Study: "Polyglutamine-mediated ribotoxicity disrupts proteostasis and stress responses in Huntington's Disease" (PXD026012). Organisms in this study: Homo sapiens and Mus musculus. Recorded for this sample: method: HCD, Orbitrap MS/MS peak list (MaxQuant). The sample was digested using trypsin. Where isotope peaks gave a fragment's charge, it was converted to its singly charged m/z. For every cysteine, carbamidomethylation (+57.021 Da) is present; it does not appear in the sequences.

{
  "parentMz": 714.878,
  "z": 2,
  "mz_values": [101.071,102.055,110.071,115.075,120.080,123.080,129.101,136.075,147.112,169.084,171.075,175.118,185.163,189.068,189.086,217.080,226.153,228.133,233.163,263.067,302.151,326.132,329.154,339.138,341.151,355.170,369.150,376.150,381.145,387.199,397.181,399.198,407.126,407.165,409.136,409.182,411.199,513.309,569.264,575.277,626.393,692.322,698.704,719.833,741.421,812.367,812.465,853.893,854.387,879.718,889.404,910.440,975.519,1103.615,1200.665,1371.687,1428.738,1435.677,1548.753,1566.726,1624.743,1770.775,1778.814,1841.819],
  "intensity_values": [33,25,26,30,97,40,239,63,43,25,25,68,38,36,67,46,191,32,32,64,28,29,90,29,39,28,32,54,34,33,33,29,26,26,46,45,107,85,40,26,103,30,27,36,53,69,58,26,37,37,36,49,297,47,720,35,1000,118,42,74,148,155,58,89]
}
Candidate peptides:
#1 (+42.01)-ADPKYADLPGIAR (prob. 99%)
Modifications: acetylation on the N-terminus | Formula: C64H101N17O20 | Theoretical neutral mass: 1427.7409 Da | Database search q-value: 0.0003 | Observed mass: 1427.741 Da
Peaks accounted for: 175.118 -> y1; 513.309 -> y5; 626.393 -> y6; 741.421 -> y7; 975.519 -> y9; 1103.615 -> y10; 1200.665 -> y11; 326.132 -> b3; 1428.738 -> parent; 575.277 -> int PKYAD; 136.075 -> imm. Y